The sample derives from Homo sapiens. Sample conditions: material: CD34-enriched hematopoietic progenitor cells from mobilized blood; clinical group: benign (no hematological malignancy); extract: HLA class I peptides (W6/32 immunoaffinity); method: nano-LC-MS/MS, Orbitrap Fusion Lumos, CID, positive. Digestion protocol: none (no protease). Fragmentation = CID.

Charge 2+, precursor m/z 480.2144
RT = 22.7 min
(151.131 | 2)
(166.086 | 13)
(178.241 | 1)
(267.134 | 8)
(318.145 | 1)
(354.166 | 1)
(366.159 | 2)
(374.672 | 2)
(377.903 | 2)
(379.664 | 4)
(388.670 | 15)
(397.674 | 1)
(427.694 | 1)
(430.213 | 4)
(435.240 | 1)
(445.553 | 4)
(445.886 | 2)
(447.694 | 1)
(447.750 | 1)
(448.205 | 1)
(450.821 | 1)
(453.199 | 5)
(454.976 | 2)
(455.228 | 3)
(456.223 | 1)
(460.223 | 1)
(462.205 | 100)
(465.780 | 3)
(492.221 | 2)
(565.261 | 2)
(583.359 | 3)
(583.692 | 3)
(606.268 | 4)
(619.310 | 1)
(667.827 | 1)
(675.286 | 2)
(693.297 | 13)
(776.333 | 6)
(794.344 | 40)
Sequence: RYGDGGSTF, probability 99%
Error: -0.2 ppm
Protein: Heterogeneous nuclear ribonucleoprotein H (HNRNPH1, P31943)
Protein positions: 275-283
Order not fixed by the main ion series: R1-D4
Assigned peaks:
(151.131 | 2) "?"
(166.086 | 13) "y1"
(178.241 | 1) "?"
(267.134 | 8) "y2"
(318.145 | 1) "?"
(354.166 | 1) "y3"
(366.159 | 2) "?"
(374.672 | 2) "?"
(377.903 | 2) "?"
(379.664 | 4) "?"
(388.670 | 15) "b8-H2O^2+"
(397.674 | 1) "b8^2+"
(427.694 | 1) "?"
(430.213 | 4) "?"
(435.240 | 1) "?"
(445.553 | 4) "?"
(445.886 | 2) "?"
(447.694 | 1) "?"
(447.750 | 1) "?"
(448.205 | 1) "?"
(450.821 | 1) "?"
(453.199 | 5) "?"
(454.976 | 2) "?"
(455.228 | 3) "?"
(456.223 | 1) "?"
(460.223 | 1) "?"
(462.205 | 100) "?"
(465.780 | 3) "?"
(492.221 | 2) "b4"
(565.261 | 2) "?"
(583.359 | 3) "?"
(583.692 | 3) "?"
(606.268 | 4) "b6"
(619.310 | 1) "?"
(667.827 | 1) "?"
(675.286 | 2) "b7-H2O"
(693.297 | 13) "b7"
(776.333 | 6) "b8-H2O"
(794.344 | 40) "b8"